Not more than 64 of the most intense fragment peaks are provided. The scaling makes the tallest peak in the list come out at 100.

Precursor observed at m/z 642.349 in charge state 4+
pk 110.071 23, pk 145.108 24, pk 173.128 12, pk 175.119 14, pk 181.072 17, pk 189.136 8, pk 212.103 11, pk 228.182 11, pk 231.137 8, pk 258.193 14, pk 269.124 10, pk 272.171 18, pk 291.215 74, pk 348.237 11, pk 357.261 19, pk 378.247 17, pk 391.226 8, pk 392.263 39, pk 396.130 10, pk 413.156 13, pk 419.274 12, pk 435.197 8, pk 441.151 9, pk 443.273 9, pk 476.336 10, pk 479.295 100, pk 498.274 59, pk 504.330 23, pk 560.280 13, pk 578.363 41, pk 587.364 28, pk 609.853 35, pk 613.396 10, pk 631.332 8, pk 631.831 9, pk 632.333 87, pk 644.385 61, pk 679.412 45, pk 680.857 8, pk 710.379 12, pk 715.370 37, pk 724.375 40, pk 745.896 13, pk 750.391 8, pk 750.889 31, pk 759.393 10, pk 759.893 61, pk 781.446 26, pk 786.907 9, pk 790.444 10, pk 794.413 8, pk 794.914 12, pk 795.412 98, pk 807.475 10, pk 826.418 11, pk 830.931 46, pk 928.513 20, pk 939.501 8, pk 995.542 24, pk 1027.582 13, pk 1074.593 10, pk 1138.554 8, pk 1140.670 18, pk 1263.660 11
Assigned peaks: y1 at 291.215 | y2 at 392.263 | y3 at 479.295 | y4 at 578.363 | y5 at 679.412 | y6 at 807.475 | b4 at 560.280 | b6 at 995.542 | b6 2+ at 498.274 | b9 at 1263.660 | b9 2+ at 632.333 | b10 2+ at 680.857 | b11 2+ at 724.375 | b12 2+ at 759.893 | b13 2+ at 795.412 | b14 2+ at 830.931 | y6-NH3 at 790.444 | b7-H2O at 1074.593 | b11-H2O 2+ at 715.370 | b12-H2O 2+ at 750.889 | internal-NP at 212.103 | internal-PGN at 269.124 | tag ion at 145.108
Candidate peptides:
  [+144.1021]-TGQEYK[+144.1021]PGNPSAAAVQTVSTK[+144.1021], 99%
Modifications: an iTRAQ 4-plex tag on the N-terminus, an iTRAQ 4-plex tag on K6 and an iTRAQ 4-plex tag on K21; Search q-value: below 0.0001; Taxon: Mus musculus; Order taken from the database: T1-E4, Y5-K6, P7-N9

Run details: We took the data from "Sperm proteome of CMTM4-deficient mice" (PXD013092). The sample analysed here came from Mus musculus. Sample details: material: sperm; itraq mix: Cmtm4 knockout and wild type. The protease used was trypsin. The mass spectrometer used for acquisition was Q Exactive.